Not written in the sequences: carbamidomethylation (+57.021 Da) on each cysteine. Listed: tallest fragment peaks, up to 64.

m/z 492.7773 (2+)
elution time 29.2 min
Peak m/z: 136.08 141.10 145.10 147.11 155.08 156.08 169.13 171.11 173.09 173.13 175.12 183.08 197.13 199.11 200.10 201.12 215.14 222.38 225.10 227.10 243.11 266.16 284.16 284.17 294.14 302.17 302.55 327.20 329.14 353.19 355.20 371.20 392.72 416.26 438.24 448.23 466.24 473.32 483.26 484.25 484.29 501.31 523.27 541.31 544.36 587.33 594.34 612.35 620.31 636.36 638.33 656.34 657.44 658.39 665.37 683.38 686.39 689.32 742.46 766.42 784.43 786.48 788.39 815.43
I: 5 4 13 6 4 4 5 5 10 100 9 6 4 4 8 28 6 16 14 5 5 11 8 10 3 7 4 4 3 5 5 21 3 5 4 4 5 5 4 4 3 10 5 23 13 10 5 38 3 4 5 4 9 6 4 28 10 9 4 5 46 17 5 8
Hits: {"SLTAAGISHK": 0.99}
Mods: none
Error: +0.1 ppm
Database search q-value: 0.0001
Source protein: glycine--tRNA ligase (KK1_019705, A0A151TDH7)
Position in protein: 628-637
Measured neutral mass: 983.540 Da
Order not fixed by the main ion series: S1-L2
What each peak is:
173.13	a_2+
784.43	y_8+
612.35	y_6+
683.38	y_7+
201.12	b_2+
541.31	y_5+
371.20	y_3+
225.10	int SH
145.10	int TA-CO
266.16	y_2-H2O+
284.17	y_2+
173.09	int TA
200.10	int AAG
284.16	b_3-H2O+
302.17	b_3+
147.11	y_1+
215.14	int LT
355.20	b_4-H2O+
353.19	y_3-H2O+
171.11	int GI
766.42	y_8-H2O+
594.34	y_6-H2O+
483.26	b_6-H2O+
197.13	int LT-H2O
155.08	int TA-H2O
665.37	y_7-H2O+
484.29	y_4+
392.72	y_8++

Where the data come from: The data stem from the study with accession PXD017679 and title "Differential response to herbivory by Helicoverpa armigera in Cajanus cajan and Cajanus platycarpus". This one is from Cajanus cajan. Protein cleavage by trypsin. Instrument = Q Exactive HF.